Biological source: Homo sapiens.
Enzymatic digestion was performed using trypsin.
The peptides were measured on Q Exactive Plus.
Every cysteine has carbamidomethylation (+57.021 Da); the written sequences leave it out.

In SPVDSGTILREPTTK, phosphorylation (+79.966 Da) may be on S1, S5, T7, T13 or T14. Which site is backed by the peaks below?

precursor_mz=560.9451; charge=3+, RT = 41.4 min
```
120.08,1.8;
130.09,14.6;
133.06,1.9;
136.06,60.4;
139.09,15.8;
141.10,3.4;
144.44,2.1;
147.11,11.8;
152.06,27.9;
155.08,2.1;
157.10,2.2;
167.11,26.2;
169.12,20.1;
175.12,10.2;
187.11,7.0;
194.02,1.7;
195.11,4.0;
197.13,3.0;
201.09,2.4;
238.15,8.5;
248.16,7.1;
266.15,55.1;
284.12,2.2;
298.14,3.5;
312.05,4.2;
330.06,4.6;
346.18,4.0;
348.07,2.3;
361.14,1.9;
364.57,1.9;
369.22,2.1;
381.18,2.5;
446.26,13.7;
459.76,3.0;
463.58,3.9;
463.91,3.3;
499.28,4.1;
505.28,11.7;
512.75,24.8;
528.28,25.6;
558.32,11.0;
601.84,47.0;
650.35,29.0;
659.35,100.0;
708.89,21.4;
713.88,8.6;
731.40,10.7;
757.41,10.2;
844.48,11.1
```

Modification at S1 explains y11(2+) at 601.84, y12(2+) at 659.35 and y13(2+) at 708.89; modification at S5 does not. The fragment evidence, y11(2+) at 601.84, y12(2+) at 659.35 and y13(2+) at 708.89, agrees with S1 but not with T7. S1, not T13, is consistent with y11(2+) at 601.84, y12(2+) at 659.35 and y13(2+) at 708.89. The site of modification is S1; the peptide is S[Phospho]PVDSGTILREPTTK.

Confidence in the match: firm
Ion assignments:
  130.09 y1-17
  147.11 y1
  197.13 internal PV
  248.16 y2
  266.15 b3-98
  361.14 internal DSGT
  381.18 b4-98
  446.26 y4
  505.28 y14(3+)
  528.28 parent-98(3+)
  558.32 y10(2+)
  601.84 y11(2+)
  650.35 y12-18(2+)
  659.35 y12(2+)
  708.89 y13(2+)
  731.40 y6
  757.41 y14(2+)
  844.48 y7